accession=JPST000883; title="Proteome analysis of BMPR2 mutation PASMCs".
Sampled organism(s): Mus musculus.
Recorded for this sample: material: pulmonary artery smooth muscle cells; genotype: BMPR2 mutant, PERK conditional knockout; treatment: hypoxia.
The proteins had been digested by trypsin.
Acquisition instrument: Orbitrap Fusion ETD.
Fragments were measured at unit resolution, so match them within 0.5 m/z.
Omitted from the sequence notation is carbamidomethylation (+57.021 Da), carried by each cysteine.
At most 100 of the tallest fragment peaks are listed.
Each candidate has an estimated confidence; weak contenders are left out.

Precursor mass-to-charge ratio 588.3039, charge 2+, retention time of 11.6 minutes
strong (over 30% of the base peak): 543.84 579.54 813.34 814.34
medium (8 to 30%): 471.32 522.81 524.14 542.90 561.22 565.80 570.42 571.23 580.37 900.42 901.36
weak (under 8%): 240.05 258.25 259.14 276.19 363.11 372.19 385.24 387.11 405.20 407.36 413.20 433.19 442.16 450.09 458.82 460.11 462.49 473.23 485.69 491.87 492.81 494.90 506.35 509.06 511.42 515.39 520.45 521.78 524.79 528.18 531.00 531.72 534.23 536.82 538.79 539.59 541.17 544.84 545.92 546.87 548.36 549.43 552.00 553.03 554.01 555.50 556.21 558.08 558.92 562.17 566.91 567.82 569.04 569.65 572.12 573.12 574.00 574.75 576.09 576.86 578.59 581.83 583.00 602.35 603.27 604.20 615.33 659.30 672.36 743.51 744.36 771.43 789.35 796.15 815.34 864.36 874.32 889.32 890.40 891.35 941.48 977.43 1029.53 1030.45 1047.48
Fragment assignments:
* 442.16 = b4-H2O
* 471.32 = y8++
* 556.21 = b5-NH3
* 579.54 = precursor-H2O++
* 603.27 = y5
* 604.20 = y5 isotope
* 813.34 = y7
* 814.34 = y7 isotope
What it could be: {"AYKPIGNCPR": "very strong, 98%"}
Mods: only the fixed ones
Theoretical neutral mass: 1174.5917 Da
Error: +1.3 ppm
Share of listed intensity explained: 36%
Cleavages seen: 3 of 9
Protein match: Transmembrane glycoprotein NMB (Gpnmb, Q99P91)
Protein positions: 528-537
Taxon: Mus musculus
Observed mass: 1174.593 Da
Stretches of unproven order: A1-Y2, P4-I5, G6-R10